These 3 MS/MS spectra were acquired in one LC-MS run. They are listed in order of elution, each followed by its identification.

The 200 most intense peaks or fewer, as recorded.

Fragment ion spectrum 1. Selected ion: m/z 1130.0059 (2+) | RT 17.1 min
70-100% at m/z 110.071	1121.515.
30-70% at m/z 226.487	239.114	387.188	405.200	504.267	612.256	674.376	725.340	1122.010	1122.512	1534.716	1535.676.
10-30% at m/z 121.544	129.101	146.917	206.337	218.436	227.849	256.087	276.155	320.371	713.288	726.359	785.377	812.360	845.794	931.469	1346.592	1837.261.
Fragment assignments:
110.071 imm. H
129.101 y1-H2O
239.114 b2
276.155 y2
387.188 y3-H2O
405.200 y3
504.267 y4
612.256 b5
674.376 y6
725.340 b6
812.360 b7
931.469 y8
1121.515 parent-NH3++
1122.010 parent-NH3++ iso1
1122.512 parent-NH3++ iso2
1346.592 y12
1534.716 y14
Plausible peptides:
1. HTNMQISTADNDEQGIVEEK: highly likely
Modifications: none
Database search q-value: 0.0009

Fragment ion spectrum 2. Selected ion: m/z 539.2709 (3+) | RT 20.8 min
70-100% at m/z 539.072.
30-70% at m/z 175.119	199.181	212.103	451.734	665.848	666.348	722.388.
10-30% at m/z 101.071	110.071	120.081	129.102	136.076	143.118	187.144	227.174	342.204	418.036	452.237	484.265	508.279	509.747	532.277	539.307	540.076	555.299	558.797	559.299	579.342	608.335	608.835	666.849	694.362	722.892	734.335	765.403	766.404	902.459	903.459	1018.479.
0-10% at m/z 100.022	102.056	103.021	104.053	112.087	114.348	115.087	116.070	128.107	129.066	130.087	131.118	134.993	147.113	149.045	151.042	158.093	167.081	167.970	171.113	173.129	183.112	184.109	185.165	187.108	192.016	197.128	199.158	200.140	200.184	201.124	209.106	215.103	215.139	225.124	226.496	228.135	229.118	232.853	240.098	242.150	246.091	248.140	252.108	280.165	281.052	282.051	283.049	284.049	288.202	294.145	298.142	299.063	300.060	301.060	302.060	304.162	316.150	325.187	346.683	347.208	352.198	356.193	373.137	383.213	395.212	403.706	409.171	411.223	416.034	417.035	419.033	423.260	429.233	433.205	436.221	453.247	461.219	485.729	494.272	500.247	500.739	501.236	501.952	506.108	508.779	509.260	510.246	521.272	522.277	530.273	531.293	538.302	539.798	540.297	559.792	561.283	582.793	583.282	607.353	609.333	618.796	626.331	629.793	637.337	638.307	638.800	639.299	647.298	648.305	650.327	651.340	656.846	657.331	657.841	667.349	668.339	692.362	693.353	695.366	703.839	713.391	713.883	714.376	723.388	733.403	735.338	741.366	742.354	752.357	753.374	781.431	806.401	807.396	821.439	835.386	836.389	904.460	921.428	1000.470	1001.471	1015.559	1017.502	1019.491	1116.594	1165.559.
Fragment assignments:
102.056 imm. E
112.087 imm. R-NH3
120.081 imm. F
158.093 y1-NH3
175.119 y1
304.162 y2
347.208 b3
433.205 y3
509.747 y9-NH3++
510.246 y9-NH3++ iso1
532.277 y4
583.282 y10-NH3++
647.298 y5
648.305 y5 iso1
650.327 b6-H2O
668.339 b6
734.335 y6
735.338 y6 iso1
781.431 b7
835.386 y7
836.389 y7 iso1
1017.502 y9-H2O
1018.479 y9-NH3
1019.491 y9-NH3 iso1
1165.559 y10-NH3
Plausible peptides:
1. KFASFSLTSDVEER: almost certain
Modifications: none
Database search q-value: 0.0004

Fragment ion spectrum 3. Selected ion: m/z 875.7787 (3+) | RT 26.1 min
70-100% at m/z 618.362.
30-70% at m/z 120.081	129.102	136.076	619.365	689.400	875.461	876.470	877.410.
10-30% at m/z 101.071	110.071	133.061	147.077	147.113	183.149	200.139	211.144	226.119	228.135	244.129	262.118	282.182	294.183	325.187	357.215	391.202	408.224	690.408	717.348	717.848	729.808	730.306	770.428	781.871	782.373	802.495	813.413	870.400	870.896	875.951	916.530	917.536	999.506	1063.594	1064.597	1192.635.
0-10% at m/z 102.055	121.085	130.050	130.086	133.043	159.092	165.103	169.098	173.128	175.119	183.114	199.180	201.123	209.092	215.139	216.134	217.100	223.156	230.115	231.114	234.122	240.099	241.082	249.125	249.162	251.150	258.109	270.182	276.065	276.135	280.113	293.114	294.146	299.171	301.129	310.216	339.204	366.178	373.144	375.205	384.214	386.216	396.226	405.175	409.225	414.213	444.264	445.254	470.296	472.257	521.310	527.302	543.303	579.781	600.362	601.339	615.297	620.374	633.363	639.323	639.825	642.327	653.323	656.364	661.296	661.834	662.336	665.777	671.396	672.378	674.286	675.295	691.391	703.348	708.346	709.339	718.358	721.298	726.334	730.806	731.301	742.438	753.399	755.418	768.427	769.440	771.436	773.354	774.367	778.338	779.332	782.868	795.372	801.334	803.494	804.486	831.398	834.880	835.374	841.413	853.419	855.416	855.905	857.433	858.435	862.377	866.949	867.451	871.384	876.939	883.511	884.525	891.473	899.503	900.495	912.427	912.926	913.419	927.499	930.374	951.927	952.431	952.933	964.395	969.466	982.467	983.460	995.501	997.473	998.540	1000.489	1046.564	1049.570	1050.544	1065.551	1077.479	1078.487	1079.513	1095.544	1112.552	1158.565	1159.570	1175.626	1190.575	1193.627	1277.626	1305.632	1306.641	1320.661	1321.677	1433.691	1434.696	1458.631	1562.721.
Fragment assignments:
101.071 imm. Q
102.055 imm. E
110.071 imm. H
120.081 imm. F
121.085 imm. F iso1
129.102 y1-H2O
130.086 y1-NH3
133.043 imm. C(cam)
136.076 imm. Y
147.113 y1
169.098 internal-AP
183.149 internal-PI-CO
200.139 internal-NL-CO
211.144 internal-PI
216.134 a2
223.156 internal-HL-CO
226.119 b2-H2O
228.135 internal-NL
230.115 internal-QE-CO
234.122 internal-FN-CO
240.099 internal-QE-H2O
244.129 b2
251.150 internal-HL
258.109 internal-QE
262.118 internal-FN
276.065 internal-DC[Carbamidomethyl]
276.135 internal-FQ
282.182 internal-LAP
294.183 y2
299.171 internal-NLA
301.129 internal-YH
325.187 internal-PIN
339.204 b3-H2O
357.215 b3
366.178 internal-HLD
375.205 internal-FNL
391.202 y3-NH3
396.226 internal-NLAP
405.175 internal-FQE
408.224 y3
409.225 y3 iso1
414.213 internal-LYH
470.296 b4
472.257 internal-PINF
521.310 y4
527.302 internal-ILYH
579.781 b9++
601.339 y5-NH3
618.362 y5
619.365 y5 iso1
633.363 b5
653.323 b10++
672.378 y6-NH3
689.400 y6
690.408 y6 iso1
708.346 b11-H2O++
717.348 b11++
717.848 b11++ iso1
753.399 b6-NH3
770.428 b6
771.436 b6 iso1
773.354 b12-NH3++
781.871 b12++
782.373 b12++ iso1
782.868 b12++ iso2
802.495 y7
803.494 y7 iso1
855.416 b13++
883.511 b7
899.503 y8-NH3
912.427 b14++
912.926 b14++ iso1
913.419 b14++ iso2
916.530 y8
917.536 y8 iso1
998.540 b8
1046.564 y9-NH3
1063.594 y9
1064.597 y9 iso1
1158.565 b9
1159.570 b9 iso1
1175.626 y10-NH3
1192.635 y10
1305.632 b10
1306.641 b10 iso1
1433.691 b11
1434.696 b11 iso1
1562.721 b12
Plausible peptides:
1. DKILYHLDC[Carbamidomethyl]FQEFNLAPINFK: almost certain
Modifications: carbamidomethylation on C9
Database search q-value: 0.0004

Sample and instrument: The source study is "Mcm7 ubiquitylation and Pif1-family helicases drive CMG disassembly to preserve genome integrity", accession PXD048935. The specimen is from Saccharomyces cerevisiae. Conditions of this sample: strain: W303 background; material: cell extract immunoprecipitate; time: mid S-phase; extract: IgG immunoprecipitation, gel lane cut into 40 slices. Enzyme: trypsin. Mass spectrometer: Orbitrap Exploris 480.